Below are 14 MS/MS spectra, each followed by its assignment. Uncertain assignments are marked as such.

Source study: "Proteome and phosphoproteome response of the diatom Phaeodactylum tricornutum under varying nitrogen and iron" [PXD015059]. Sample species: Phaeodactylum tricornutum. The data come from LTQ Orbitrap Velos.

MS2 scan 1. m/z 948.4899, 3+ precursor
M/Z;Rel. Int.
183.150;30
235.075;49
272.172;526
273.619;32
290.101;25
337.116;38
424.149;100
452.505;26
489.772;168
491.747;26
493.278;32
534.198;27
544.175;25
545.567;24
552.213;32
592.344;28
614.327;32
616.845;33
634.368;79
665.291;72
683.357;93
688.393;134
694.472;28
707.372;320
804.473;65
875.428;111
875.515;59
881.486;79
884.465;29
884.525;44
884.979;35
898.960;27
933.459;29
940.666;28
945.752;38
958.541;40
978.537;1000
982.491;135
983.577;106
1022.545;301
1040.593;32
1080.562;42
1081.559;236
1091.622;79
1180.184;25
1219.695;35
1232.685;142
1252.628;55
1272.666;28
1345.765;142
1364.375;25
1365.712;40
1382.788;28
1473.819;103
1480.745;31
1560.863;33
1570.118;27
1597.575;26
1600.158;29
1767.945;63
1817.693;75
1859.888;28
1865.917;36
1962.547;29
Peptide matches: no reliable match
Measured neutral mass: 2842.448 Da

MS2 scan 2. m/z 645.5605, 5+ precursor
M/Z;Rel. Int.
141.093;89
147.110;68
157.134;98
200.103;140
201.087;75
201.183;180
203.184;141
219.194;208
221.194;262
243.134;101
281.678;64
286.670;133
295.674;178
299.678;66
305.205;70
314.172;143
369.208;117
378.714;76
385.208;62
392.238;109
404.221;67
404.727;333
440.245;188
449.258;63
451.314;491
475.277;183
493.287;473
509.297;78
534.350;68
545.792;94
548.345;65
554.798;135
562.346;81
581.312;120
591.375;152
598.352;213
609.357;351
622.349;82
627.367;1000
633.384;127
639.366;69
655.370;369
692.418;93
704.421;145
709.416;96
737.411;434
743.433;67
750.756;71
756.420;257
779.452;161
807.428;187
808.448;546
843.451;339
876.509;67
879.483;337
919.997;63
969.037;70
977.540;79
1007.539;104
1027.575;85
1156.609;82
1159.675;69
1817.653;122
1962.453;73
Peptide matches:
  [iTRAQ8plex]-STPFAAQTAAEK[iTRAQ8plex]AALEALSTGM[Oxidation]K[iTRAQ8plex] picked at isotope +1 [0.99]
Measured neutral mass: 3222.766 Da (M+1 peak)
Order not shown by the fragments: P3-F4, T8-A14, A17-L18
Peak assignments:
  808.448 b5
  451.314 y1
  493.287 b2
  737.411 b4
  655.370 y3
  843.451 y5
  879.483 b6
  756.420 y4
  598.352 y2
  475.277 b2-H2O
  779.452 y5-CH4SO
  591.375 y3-CH4SO
  704.421 internal AAEK[iTRAQ8plex]
  314.172 internal ALE
  200.103 internal AQ
  633.384 internal AEK[iTRAQ8plex]
  392.238 b1
  1007.539 b7
  243.134 internal LE
  709.416 a4
  692.418 y4-CH4SO
  1027.575 y7
  1156.609 y8
  562.346 a3
  977.540 b14++
  378.714 y4++
  201.087 internal AE
  969.037 b14-NH3++
  534.350 y2-CH4SO
  299.678 y2++
  385.208 internal AALE

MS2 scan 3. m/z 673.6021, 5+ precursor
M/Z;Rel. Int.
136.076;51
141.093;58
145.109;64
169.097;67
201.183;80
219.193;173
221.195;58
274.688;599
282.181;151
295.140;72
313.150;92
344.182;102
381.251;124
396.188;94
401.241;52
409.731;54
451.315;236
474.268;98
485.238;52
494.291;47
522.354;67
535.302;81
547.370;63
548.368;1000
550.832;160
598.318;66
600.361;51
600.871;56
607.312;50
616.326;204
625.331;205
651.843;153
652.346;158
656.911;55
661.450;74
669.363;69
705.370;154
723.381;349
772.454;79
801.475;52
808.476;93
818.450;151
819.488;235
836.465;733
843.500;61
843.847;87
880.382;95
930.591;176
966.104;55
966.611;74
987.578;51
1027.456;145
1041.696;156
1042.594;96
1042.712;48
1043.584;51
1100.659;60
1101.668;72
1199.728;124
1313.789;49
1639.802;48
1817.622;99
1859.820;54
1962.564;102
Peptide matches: not identified
Measured neutral mass: 3362.974 Da

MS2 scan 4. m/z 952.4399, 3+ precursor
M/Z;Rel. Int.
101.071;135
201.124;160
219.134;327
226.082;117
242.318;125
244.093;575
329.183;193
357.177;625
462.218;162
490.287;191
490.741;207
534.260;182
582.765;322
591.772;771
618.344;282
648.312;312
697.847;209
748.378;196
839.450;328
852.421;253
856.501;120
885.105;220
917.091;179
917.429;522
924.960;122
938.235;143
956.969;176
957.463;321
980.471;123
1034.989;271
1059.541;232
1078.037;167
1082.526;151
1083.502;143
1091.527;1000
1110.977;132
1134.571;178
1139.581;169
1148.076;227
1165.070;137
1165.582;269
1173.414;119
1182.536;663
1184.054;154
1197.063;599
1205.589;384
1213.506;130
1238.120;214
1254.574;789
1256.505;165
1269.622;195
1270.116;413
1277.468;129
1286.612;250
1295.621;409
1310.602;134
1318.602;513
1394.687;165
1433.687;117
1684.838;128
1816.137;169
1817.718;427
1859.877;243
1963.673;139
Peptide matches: none found
Measured neutral mass: 2854.298 Da

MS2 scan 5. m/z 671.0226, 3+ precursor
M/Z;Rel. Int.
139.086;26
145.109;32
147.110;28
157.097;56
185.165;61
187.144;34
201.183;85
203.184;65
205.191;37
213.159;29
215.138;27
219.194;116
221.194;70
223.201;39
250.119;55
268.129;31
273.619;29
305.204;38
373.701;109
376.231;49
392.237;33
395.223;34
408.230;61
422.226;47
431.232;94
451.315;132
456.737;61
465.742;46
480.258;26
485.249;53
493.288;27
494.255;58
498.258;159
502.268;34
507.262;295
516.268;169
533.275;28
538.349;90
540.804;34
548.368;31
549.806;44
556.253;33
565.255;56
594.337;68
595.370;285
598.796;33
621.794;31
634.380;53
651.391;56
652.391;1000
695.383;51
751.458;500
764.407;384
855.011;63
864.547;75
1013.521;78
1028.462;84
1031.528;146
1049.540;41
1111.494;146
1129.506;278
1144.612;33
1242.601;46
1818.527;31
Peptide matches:
  [iTRAQ8plex]-STTTS[Phospho]PSTIVGGSK[iTRAQ8plex] [0.98]
Precursor mass error: -1.8 ppm
Measured neutral mass: 2010.046 Da
Order not shown by the fragments: S5-T8
Peak assignments:
  652.391 y4
  751.458 y5
  764.407 b5-H3PO4
  595.370 y3
  1129.506 b8-H2O
  451.315 y1
  538.349 y2
  1028.462 b7-H2O
  864.547 y6
  594.337 b3
  185.165 internal IV-CO
  157.097 internal VG
  634.380 y4-H2O
  695.383 b4
  376.231 y5++
  1242.601 b9-H2O
  1049.540 b8-H3PO4
  187.144 internal TI-CO
  392.237 b1
  213.159 internal IV
  215.138 internal TI
  493.288 b2

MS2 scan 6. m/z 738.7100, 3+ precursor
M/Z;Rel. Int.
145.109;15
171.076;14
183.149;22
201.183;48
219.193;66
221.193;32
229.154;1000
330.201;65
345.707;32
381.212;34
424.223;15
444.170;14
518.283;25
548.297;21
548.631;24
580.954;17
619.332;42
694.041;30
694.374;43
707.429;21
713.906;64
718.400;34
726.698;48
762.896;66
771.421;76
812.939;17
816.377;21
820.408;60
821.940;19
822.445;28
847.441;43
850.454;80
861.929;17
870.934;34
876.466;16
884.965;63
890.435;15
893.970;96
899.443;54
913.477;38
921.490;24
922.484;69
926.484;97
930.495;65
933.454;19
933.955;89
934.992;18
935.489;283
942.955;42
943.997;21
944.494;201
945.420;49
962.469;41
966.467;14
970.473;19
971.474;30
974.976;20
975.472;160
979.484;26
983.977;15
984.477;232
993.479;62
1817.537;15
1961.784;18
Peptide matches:
  [iTRAQ8plex]-SGS[Phospho]TVEFK[iTRAQ8plex]DTGSTPI [0.55]
  [iTRAQ8plex]-S[Phospho]GSTVEFK[iTRAQ8plex]DTGSTPI [0.25]
  [iTRAQ8plex]-SGST[Phospho]VEFK[iTRAQ8plex]DTGSTPI [0.20]
Positional isomers that this scan does not fully resolve.
Measured neutral mass: 2213.108 Da
Peak assignments, taking the likeliest candidate:
  229.154 y2
  984.477 b13-H2O++
  944.494 b13-H3PO4++
  893.970 b12-H3PO4++
  933.955 b12-H2O++
  850.454 b11-H3PO4++
  771.421 b9-H3PO4++
  762.896 b8++
  330.201 y3
  713.906 b8-H3PO4++
  993.479 b13++
  820.408 b9++
  899.443 b11++
  945.420 b6
  847.441 b6-H3PO4
  619.332 b4-H3PO4
  942.955 b12++
  718.400 b5-H3PO4
  870.934 b10++
  822.445 b10-H3PO4++ isotope
  518.283 b3-H3PO4
  816.377 b5
  821.940 b10-H3PO4++
  861.929 b10-H2O++
  890.435 b11-H2O++

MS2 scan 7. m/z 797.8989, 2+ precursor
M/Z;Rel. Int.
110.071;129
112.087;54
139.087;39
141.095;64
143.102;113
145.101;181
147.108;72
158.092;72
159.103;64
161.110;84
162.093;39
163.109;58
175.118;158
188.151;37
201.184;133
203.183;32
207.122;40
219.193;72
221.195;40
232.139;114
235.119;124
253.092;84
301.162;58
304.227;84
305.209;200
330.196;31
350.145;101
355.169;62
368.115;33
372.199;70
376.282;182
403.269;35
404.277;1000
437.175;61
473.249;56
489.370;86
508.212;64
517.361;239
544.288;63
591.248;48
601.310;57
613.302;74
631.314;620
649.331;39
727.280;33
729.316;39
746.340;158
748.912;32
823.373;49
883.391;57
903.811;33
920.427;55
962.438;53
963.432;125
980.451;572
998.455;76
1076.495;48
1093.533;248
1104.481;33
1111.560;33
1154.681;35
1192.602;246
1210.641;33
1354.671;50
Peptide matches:
  [iTRAQ8plex]-VLPHDSATAS[Phospho]GR [0.98]
Precursor mass error: +0.9 ppm
Measured neutral mass: 1593.783 Da
Order not shown by the fragments: P3-S10
Peak assignments:
  404.277 b1
  631.314 y7-H3PO4
  980.451 y10-H3PO4
  1093.533 y11-H3PO4
  517.361 b2
  305.209 intact tag
  376.282 a1
  746.340 y8-H3PO4
  175.118 y1
  110.071 imm. H
  235.119 internal PH
  232.139 y2
  350.145 internal PHD
  489.370 a2
  253.092 internal HD
  158.092 y1-NH3
  372.199 y4-H3PO4
  508.212 internal PHDSA
  544.288 y6-H3PO4
  437.175 internal PHDS
  301.162 y3-H3PO4
  883.391 y9-H3PO4
  473.249 y5-H3PO4
  112.087 imm. R-NH3
  207.122 internal PH-CO
  748.912 p-H3PO4++

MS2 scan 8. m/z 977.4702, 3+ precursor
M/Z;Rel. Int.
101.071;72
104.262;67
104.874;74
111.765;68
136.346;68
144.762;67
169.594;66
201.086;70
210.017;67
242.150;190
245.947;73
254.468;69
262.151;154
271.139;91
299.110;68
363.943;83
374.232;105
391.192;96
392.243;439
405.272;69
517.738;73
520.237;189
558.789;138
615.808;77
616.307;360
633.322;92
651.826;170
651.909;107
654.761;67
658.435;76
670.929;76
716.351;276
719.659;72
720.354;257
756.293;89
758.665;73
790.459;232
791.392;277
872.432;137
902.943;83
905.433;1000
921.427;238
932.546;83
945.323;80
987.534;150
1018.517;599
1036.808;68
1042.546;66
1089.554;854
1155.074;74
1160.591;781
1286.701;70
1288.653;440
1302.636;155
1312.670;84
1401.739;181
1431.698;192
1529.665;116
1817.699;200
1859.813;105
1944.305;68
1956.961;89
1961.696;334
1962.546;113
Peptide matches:
  [iTRAQ8plex]-SPSTLS[Phospho]QEDAELQAAINASLEESR [0.90]
Precursor mass error: +0.9 ppm
Measured neutral mass: 2929.389 Da
Order not shown by the fragments: P2-L5, S6-E11, S23-R24
Peak assignments:
  905.433 y8
  1089.554 y10
  1160.591 y11
  1018.517 y9
  1288.653 y12
  392.243 b1
  791.392 y7
  720.354 y6
  790.459 b5
  1431.698 b11-H3PO4
  242.150 internal LQ
  520.237 y4
  1401.739 y13
  1302.636 b10-H3PO4
  262.151 y2
  987.534 b7-H3PO4
  1529.665 b11
  391.192 y3
  633.322 y5
  271.139 internal QAA
  101.071 imm. Q
  201.086 internal AE

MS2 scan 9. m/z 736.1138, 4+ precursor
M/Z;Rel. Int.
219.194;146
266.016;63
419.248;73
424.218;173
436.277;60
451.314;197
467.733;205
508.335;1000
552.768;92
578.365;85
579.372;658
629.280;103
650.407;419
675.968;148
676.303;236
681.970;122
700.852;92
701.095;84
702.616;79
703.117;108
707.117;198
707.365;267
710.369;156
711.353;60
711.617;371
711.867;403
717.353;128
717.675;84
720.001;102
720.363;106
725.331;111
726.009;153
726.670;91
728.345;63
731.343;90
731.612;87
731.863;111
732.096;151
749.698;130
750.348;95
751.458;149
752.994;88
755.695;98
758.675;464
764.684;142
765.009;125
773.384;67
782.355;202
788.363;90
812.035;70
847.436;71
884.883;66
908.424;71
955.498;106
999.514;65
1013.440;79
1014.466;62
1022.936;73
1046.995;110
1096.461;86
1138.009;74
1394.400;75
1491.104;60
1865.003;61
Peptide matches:
  [iTRAQ8plex]-NYQHSTS[Phospho]GNLRQDGTFTAAGK[iTRAQ8plex] [0.60]
  [iTRAQ8plex]-NYQHST[Phospho]SGNLRQDGTFTAAGK[iTRAQ8plex] [0.25]
  [iTRAQ8plex]-NYQHSTSGNLRQDGT[Phospho]FTAAGK[iTRAQ8plex] [0.10]
Positional isomers that this scan does not fully resolve.
Measured neutral mass: 2940.426 Da
Peak assignments, taking the likeliest candidate:
  508.335 y2
  579.372 y3
  650.407 y4
  711.867 p-H3PO4++++ isotope
  711.617 p-H3PO4++++
  467.733 b5++
  451.314 y1
  424.218 b4++
  710.369 b3
  751.458 y5
  764.684 b17+++
  765.009 b17+++ isotope
  681.970 b15+++
  731.863 p-H2O++++ isotope
  1046.995 b16-H3PO4++
  955.498 y16-H3PO4++
  629.280 b13+++
  552.768 b7-H3PO4++
  788.363 b18+++
  731.612 p-H2O++++
  1013.440 b15-H2O++
  1138.009 b17-NH3++
  419.248 b1
  847.436 b4
  812.035 b19+++

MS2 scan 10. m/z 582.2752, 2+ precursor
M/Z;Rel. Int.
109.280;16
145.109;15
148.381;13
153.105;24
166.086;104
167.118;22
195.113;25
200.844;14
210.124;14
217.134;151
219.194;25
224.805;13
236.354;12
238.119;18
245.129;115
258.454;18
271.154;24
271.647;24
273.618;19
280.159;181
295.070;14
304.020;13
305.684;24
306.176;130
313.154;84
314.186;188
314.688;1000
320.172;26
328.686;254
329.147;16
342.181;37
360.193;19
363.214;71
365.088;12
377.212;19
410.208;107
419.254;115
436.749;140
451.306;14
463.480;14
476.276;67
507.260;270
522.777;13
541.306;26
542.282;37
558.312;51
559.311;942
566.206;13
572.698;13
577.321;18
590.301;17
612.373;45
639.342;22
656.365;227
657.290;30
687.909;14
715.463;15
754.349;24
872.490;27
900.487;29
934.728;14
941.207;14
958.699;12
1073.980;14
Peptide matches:
  [iTRAQ8plex]-NGT[Phospho]PPFF [0.99]
Precursor mass error: -0.7 ppm
Measured neutral mass: 1162.536 Da
Order not shown by the fragments: none
Peak assignments:
  559.311 b3-H3PO4
  507.260 y4
  656.365 b4-H3PO4
  419.254 b1
  410.208 y3
  166.086 y1
  313.154 y2
  476.276 b2
  342.181 internal PPF
  657.290 b3
  900.487 b6-H3PO4
  754.349 b4
  590.301 y5-H3PO4

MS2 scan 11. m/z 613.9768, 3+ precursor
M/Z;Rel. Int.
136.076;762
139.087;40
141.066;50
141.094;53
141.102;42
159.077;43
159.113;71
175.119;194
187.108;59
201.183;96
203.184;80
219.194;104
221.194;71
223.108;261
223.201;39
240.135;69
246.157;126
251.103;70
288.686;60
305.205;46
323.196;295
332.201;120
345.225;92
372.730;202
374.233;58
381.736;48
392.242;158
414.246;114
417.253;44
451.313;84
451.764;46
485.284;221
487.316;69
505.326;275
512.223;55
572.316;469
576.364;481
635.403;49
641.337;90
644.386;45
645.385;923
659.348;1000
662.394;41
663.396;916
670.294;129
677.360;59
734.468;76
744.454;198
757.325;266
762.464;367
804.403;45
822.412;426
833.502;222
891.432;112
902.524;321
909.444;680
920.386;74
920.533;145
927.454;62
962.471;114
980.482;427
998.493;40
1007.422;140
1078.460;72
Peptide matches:
  [iTRAQ8plex]-SLASVASYSSAS[Phospho]VAR [0.99]
Precursor mass error: +0.2 ppm
Measured neutral mass: 1838.909 Da
Order not shown by the fragments: S10-A11
Peak assignments:
  659.348 y7-H3PO4
  645.385 b4-H2O
  663.396 b4
  136.076 imm. Y
  909.444 y9-H3PO4
  576.364 b3
  572.316 y6-H3PO4
  980.482 y10-H3PO4
  822.412 y8-H3PO4
  762.464 b5
  902.524 b7-H2O
  505.326 b2
  757.325 y7
  223.108 internal SY-CO
  833.502 b6
  485.284 y5-H3PO4
  744.454 b5-H2O
  175.119 y1
  392.242 b1
  920.533 b7
  1007.422 y9
  670.294 y6
  246.157 y2
  414.246 y4-H3PO4
  345.225 y3
  734.468 a5
  920.386 y8
  1078.460 y10
  159.113 internal SV-CO
  251.103 internal SY
  487.316 b2-H2O
  187.108 internal SV
  512.223 y4
  141.066 internal AS-H2O
  635.403 a4
  159.077 internal AS

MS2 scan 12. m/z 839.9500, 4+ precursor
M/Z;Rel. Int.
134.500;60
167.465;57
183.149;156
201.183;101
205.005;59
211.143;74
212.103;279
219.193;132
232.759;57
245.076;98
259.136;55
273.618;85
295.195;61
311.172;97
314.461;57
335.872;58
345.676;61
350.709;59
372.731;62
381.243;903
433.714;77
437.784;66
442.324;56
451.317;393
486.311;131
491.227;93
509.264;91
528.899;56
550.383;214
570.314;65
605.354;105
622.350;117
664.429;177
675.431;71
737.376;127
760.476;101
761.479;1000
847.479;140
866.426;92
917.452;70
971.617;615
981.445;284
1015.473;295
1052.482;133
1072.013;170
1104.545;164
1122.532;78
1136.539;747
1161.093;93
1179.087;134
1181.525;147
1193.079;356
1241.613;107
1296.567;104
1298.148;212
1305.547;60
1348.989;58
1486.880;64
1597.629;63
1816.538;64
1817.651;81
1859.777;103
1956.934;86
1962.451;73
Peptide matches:
  [iTRAQ8plex]-GM[Oxidation]IDEDAEDEGDK[iTRAQ8plex]IEIPLPNVK[iTRAQ8plex] picked at isotope +1 [0.99]
Measured neutral mass: 3355.771 Da (M+1 peak)
Order not shown by the fragments: G1-M2, D9-D12
Peak assignments:
  761.479 y4
  381.243 y4++
  1136.539 b15++
  971.617 y6
  451.317 y1
  1193.079 b16++
  1015.473 b13++
  981.445 b6
  212.103 internal PN
  550.383 y2
  1298.148 b18++
  664.429 y3
  1072.013 b14++
  183.149 internal IP-CO
  1181.525 b8
  1052.482 b7
  486.311 y6++
  737.376 b4
  622.350 b3
  1241.613 b17++
  605.354 internal GDK[iTRAQ8plex]
  245.076 internal DE
  311.172 internal PNV
  866.426 b5
  509.264 b2
  211.143 internal IP
  675.431 internal K[iTRAQ8plex]IE
  917.452 b6-CH4SO
  437.784 y5++
  1597.629 b12
  372.731 y4-NH3++

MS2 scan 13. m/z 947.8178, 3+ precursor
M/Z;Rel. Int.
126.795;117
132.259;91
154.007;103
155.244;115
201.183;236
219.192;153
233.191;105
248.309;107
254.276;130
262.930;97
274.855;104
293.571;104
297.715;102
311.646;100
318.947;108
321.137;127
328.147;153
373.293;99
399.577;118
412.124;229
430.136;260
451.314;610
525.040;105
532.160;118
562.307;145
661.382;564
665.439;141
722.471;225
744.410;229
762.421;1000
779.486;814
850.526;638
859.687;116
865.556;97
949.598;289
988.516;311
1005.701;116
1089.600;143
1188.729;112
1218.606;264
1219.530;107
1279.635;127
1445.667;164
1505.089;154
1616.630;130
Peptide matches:
  [iTRAQ8plex]-EGAVTPETETGSVYS[Phospho]VAGGTIK[iTRAQ8plex] [0.45]
  [iTRAQ8plex]-EGAVTPETETGSVY[Phospho]SVAGGTIK[iTRAQ8plex] [0.30]
  [iTRAQ8plex]-EGAVTPETETGS[Phospho]VYSVAGGTIK[iTRAQ8plex] [0.15]
Positional isomers that this scan does not fully resolve.
Measured neutral mass: 2840.432 Da
Peak assignments, taking the likeliest candidate:
  762.421 b5
  779.486 y5
  850.526 y6
  451.314 y1
  661.382 b4
  988.516 b7
  949.598 y7
  1218.606 b9
  430.136 internal VYS[Phospho]
  412.124 internal VYS[Phospho]-H2O
  744.410 b5-H2O
  722.471 y4
  1445.667 b12-H2O
  328.147 internal TPE
  562.307 b3
  665.439 y3
  1279.635 y9

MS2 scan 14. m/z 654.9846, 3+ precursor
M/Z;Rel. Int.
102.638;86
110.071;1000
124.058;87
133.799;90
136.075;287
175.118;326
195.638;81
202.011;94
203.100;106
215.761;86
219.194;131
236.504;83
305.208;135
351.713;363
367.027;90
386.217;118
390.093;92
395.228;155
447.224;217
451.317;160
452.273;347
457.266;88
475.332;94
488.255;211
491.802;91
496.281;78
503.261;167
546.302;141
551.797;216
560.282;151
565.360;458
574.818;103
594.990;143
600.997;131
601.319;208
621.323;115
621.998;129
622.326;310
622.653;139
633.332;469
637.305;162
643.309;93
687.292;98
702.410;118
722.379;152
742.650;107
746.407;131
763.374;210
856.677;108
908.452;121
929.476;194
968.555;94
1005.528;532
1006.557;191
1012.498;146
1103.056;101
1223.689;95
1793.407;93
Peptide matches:
  [iTRAQ8plex]-FLHSM[Oxidation]S[Phospho]NLSVGQSR [0.90]
  [iTRAQ8plex]-FLHS[Phospho]M[Oxidation]SNLSVGQSR [0.05]
Positional isomers that this scan does not fully resolve.
Precursor mass error: -0.9 ppm
Measured neutral mass: 1961.932 Da
Order not shown by the fragments: M5-N7, G11-S13
Peak assignments, taking the likeliest candidate:
  110.071 imm. H
  1005.528 b6-H3PO4
  633.332 y6
  565.360 b2
  351.713 b3++
  452.273 b1
  175.118 y1
  622.326 p-H3PO4+++
  447.224 y4
  929.476 y9-H3PO4
  503.261 b6-H3PO4++
  395.228 b4++
  560.282 b7-H3PO4++
  546.302 y5
  622.653 p-H3PO4+++ isotope
  305.208 intact tag
  746.407 y7
  386.217 b4-H2O++
  702.410 b3